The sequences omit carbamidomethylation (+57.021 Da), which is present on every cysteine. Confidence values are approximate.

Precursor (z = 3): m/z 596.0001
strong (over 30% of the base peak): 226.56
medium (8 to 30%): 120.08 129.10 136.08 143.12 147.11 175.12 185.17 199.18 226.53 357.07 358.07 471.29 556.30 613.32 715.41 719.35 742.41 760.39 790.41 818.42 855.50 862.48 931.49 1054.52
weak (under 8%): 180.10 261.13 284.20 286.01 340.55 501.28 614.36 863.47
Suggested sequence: YRGDINVLLVGDPGVAK 0.90
Chemical formula: C80H132N22O24 | Theoretical neutral mass: 1784.9785 Da | Precursor mass error: -0.0 ppm | Neutral mass: 1784.978 Da
Fragment matches:
129.10: y1-H2O
136.08: immonium Y
147.11: y1
471.29: y5
719.35: b6
742.41: y8
818.42: b7
855.50: y9
931.49: b8

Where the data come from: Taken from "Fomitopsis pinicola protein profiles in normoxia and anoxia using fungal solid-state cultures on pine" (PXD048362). The sample was sourced from Fomitopsis pinicola. Digestion of the proteins employed trypsin. Measurements were performed with Orbitrap Exploris 480 as the instrument.